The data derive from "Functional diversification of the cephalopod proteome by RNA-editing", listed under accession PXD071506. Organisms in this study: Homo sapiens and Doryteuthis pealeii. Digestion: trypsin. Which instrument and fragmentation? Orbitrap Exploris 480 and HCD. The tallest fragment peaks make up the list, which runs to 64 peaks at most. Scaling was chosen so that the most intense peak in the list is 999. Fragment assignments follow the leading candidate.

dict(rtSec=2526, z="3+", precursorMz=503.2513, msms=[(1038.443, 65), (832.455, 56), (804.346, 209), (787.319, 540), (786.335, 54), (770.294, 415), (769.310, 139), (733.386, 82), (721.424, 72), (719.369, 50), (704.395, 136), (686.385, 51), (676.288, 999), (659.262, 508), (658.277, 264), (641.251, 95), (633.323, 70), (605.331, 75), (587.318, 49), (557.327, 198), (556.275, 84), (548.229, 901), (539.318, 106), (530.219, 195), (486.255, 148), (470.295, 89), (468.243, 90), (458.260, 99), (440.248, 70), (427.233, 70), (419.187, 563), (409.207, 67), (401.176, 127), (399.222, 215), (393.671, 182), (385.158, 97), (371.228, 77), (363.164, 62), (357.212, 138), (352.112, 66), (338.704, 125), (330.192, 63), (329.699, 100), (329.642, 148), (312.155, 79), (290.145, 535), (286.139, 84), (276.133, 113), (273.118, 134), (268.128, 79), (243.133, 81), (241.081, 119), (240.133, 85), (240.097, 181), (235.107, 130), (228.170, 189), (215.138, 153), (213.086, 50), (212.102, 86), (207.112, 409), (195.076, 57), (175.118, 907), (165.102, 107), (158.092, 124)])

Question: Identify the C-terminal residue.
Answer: The residue is arginine (R).

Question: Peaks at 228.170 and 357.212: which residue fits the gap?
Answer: The gap amounts to 129.042; the matching residue is glutamate (E) at residue mass 129.043.

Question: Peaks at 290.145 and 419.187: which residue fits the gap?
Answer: The gap comes to 129.042. The residue that fits is glutamate (E), residue mass 129.043.

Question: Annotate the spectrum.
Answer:
  175.118 y1 +R
  290.145 y2 +D
  419.187 y3 +E
  548.229 y4 +E
  676.288 y5 +Q
  804.346 y6 +Q
  1038.443 y8 +SF
  228.170 b2 +VK
  357.212 b3 +E
  470.295 b4 +L
  557.327 b5 +S
  704.395 b6 +F
  832.455 b7 +Q
  158.092 y1-NH3
  273.118 y2-NH3
  401.176 y3-H2O
  530.219 y4-H2O
  658.277 y5-H2O
  659.262 y5-NH3
  329.642 y5-H2O²⁺
  786.335 y6-H2O
  787.319 y6-NH3
  393.671 y6-H2O²⁺
  539.318 b5-H2O
  686.385 b6-H2O
  207.112 int SF-CO
  215.138 int EL-CO
  235.107 int SF
  243.133 int EL
  276.133 int FQ
  363.164 int SFQ
  371.228 int KEL
  458.260 int KELS

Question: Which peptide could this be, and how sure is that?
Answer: VKELSFQQEEDR
Estimated confidence: confident, 99%

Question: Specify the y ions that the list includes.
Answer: y1, y2, y3, y4, y5, y6 and y8.

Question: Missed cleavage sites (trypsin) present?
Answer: No cut occurred after K2, so the count is 1.

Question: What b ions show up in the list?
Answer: b2, b3, b4, b5, b6 and b7.